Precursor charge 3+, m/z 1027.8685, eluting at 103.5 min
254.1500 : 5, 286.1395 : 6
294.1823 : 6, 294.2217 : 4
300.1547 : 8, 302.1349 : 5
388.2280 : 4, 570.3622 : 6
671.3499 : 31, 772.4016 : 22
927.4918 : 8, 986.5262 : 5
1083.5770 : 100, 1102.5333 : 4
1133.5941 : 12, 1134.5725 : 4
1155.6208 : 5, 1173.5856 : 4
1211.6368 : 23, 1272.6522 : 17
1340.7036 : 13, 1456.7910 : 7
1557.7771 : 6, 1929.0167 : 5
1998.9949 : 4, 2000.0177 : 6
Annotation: 388.23 -> y4+, 671.35 -> y7+ +PGE, 772.40 -> y8+ +T, 986.53 -> y10+ +TL, 1083.58 -> y11+ +P, 1211.64 -> y13+ +GA, 1340.70 -> y14+ +E, 1102.53 -> b10+, 1173.59 -> b11+ +A, 1272.65 -> b12+ +V, 1557.78 -> b15+ +GLD, 1998.99 -> b20+, 1155.62 -> b23++ +PTL, 254.15 -> int(VGP), 286.14 -> int(GLD), 300.15 -> int(EAV), 302.13 -> int(TEA)
Proposed sequence: TRVGPFDVTEAVGLDALEGAPTLTPGEAAAR (probable, 90%)
Modified residues: none; Molecular formula: C134H217N37O46; Calculated mass: 3080.5778 Da; Share of listed intensity explained: 82%; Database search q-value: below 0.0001; Order not shown by the fragments: T1-E10, G13-D15, A16-L17, G19-A20, T22-L23, P25-E27, A28-R31

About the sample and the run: The biological source of the sample is Microbacterium sp. Sample details: strain: HG3. Protease used: trypsin. The instrument in this experiment was Q Exactive HF.